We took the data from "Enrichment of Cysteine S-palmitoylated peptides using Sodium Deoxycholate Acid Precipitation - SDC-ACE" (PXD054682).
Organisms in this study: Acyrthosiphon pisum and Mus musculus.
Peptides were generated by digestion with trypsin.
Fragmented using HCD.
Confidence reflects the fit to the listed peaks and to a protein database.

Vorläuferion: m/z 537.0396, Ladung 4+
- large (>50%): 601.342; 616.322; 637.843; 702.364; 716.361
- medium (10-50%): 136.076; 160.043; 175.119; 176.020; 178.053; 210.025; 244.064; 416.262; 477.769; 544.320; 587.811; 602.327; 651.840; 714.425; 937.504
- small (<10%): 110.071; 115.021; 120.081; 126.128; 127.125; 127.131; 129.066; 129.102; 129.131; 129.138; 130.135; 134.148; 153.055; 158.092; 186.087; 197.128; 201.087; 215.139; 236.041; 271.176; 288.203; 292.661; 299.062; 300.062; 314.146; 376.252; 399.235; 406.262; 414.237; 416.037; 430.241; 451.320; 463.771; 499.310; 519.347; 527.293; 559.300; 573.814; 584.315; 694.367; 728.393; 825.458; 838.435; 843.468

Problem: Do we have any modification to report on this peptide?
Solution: Yes, it is modified: carbamidomethylation on C6.

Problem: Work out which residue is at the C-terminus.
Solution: That is arginine (R).

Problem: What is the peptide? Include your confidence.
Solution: SRVRPC(+57.02)VVYGGAEIGQQIR
Est. probability: 99%
Next best: none

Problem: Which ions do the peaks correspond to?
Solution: {"601.342": "y5", "716.361": "b13++", "616.322": "b11++", "651.840": "b12++", "714.425": "y6", "175.119": "y1", "544.320": "y4", "136.076": "imm(Y)", "587.811": "b10++", "416.262": "y3", "477.769": "b8++", "937.504": "b8-NH3", "584.315": "y5-NH3", "186.087": "int. GQ", "288.203": "y2", "838.435": "b7-NH3", "559.300": "b9++", "129.066": "int. GA", "158.092": "y1-NH3", "314.146": "int. GQQ", "843.468": "y7", "825.458": "y7-H2O", "399.235": "y3-NH3", "527.293": "y4-NH3", "499.310": "b4", "201.087": "int. AE", "271.176": "y2-NH3", "292.661": "y5-NH3++"}

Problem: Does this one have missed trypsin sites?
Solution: Count: 1. Location: after R2.

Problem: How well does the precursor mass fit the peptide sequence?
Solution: m/z (calc) = 537.0391; error = +0.9 ppm.

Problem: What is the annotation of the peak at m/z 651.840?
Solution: Peak at m/z 651.840, assigned b12++: the first 12 residues (SRVRPCVVYGGA), charge 2+.